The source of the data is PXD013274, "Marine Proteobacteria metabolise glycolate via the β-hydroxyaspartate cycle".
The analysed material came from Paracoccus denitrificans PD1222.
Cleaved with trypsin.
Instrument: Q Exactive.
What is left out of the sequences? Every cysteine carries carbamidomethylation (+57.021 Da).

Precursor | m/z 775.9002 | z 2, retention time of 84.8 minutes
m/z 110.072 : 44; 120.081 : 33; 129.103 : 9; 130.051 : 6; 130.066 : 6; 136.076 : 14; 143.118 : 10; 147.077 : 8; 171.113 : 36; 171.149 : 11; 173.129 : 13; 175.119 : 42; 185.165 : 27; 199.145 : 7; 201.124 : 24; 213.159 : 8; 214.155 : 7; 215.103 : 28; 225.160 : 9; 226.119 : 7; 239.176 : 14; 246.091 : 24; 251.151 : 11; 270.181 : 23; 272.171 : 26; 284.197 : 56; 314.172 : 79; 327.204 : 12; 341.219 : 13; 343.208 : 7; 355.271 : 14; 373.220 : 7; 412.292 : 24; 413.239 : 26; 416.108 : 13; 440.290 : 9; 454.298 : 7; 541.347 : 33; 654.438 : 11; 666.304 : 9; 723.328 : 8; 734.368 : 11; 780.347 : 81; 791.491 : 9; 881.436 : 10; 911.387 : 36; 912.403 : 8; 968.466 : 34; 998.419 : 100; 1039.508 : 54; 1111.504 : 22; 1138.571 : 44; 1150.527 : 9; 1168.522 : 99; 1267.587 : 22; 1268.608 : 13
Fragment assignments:
m/z 175.119: y1 +R
m/z 272.171: y2 +P
m/z 343.208: y3 +A
m/z 666.304: y5 +YC
m/z 723.328: y6 +G
m/z 780.347: y7 +G
m/z 911.387: y8 +M
m/z 998.419: y9 +S
m/z 1111.504: y10 +L
m/z 1168.522: y11 +G
m/z 1267.587: y12 +V
m/z 171.113: b2 +IG
m/z 284.197: b3 +I
m/z 440.290: b5 +VG
m/z 143.118: a2
m/z 412.292: a5
m/z 173.129: int. LS-CO
m/z 185.165: int. IV-CO
m/z 201.124: int. LS
m/z 213.159: int. IV
m/z 246.091: int. MGG
m/z 270.181: int. GIV
m/z 327.204: int. GIVG
m/z 136.076: imm Y
What it could be:
1) IGIVGLSMGGYCAPR [90%]
Chemical formula: C67H111N19O19S2 | Calculated mass: 1549.7745 Da | Backbone bonds with an ion: 12 of 14 | Protein match: Alpha/beta hydrolase (Pden_0478, A1AZ96) | Residues: 226-240 | Species: Paracoccus denitrificans | Order taken from the database: I1-G2, Y11-C12